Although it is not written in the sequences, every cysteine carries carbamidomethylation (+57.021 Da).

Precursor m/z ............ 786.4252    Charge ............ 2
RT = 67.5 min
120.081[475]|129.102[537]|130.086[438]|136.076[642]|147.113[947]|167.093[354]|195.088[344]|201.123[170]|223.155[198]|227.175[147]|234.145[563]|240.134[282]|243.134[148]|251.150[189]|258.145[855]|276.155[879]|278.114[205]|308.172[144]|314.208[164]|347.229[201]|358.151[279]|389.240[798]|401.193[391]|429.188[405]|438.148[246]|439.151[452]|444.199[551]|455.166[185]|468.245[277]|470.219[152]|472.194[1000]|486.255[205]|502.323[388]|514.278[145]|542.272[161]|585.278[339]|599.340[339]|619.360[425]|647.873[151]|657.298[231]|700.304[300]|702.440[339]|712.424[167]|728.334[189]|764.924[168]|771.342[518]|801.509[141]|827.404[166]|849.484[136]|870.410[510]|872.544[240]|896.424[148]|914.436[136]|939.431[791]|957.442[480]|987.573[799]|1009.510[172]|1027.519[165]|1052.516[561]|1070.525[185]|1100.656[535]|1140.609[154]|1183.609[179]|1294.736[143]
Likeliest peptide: [+43.0058]-AYGHIDAVSLLLEK
Probability: 99%
PTMs: carbamylation on the N-terminus
Chemical formula: C71H114N18O22
Theoretical neutral mass: 1570.8355 Da
Matched intensity: 72%
Ion assignments: 147.113 y1, 276.155 y2, 389.240 y3, 502.323 y4, 702.440 y6, 801.509 y7, 872.544 y8, 987.573 y9, 1100.656 y10, 619.360 y11++, 1294.736 y12, 647.873 y12++, 278.114 b2, 472.194 b4, 585.278 b5, 700.304 b6, 771.342 b7, 870.410 b8, 957.442 b9, 1070.525 b10, 1183.609 b11, 129.102 y1-H2O, 130.086 y1-NH3, 258.145 y2-H2O, 939.431 b9-H2O, 470.219 b9-H2O++, 1052.516 b10-H2O, 444.199 a4, 167.093 internal GH-CO, 195.088 internal GH, 201.123 internal SL, 223.155 internal HI-CO, 227.175 internal LL, 243.134 internal LE, 251.150 internal HI, 308.172 internal GHI, 314.208 internal SLL, 358.151 internal YGH, 136.076 imm(Y)

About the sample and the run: The sample under study is from Homo sapiens. The sample: clinical group: histologically normal; time: adult; material: CD4+ T cells; extract: basic reversed-phase peptide fractionation; method: basic reversed-phase fractionation, LTQ Orbitrap Elite; fraction: 16. Fragmentation was carried out by HCD.